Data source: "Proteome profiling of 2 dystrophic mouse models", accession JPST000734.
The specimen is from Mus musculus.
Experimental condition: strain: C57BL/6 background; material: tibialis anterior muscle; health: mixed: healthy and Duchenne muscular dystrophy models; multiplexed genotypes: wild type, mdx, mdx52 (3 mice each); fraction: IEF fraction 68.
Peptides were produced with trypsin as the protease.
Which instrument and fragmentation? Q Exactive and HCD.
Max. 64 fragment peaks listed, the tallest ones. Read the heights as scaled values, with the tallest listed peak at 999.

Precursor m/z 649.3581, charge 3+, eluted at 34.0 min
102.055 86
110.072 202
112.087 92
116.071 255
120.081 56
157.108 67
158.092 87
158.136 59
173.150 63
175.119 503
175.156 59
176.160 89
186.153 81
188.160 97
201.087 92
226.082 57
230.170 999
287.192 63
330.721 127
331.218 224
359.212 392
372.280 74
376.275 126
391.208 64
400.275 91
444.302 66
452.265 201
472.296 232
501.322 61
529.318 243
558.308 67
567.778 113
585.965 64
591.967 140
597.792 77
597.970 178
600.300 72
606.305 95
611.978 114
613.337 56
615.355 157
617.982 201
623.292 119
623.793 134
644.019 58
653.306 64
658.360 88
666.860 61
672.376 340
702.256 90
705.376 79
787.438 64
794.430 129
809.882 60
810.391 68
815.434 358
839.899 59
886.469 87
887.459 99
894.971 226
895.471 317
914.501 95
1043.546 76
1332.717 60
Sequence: [TMT6plex]-ELE[Methyl]GE[Methyl]VENEQK[TMT6plex]R
Assignment confidence: probable
Mods: a TMT 6/10/11-plex tag on the N-terminus, methylation on E3, methylation on E5 and a TMT 6/10/11-plex tag on K11; Elemental formula: C77[13C]8H142N20[15N]2O29; Theoretical neutral mass: 1945.0522 Da; Matched intensity: 49%; Precursor neutral mass: 1945.052 Da; Residues the ladder does not order: N8-E9, Q10-K11
Annotated peaks: 102.055 imm. E, 112.087 imm. R-NH3, 157.108 y1-H2O, 158.092 y1-NH3, 175.119 y1, 230.170 whole tag, 330.721 y3++, 331.218 a1, 359.212 b1, 444.302 a2, 452.265 y5++, 472.296 b2, 615.355 b3, 672.376 b4, 787.438 a5, 794.430 y11++, 815.434 b5, 886.469 b11++, 914.501 b6, 1043.546 b7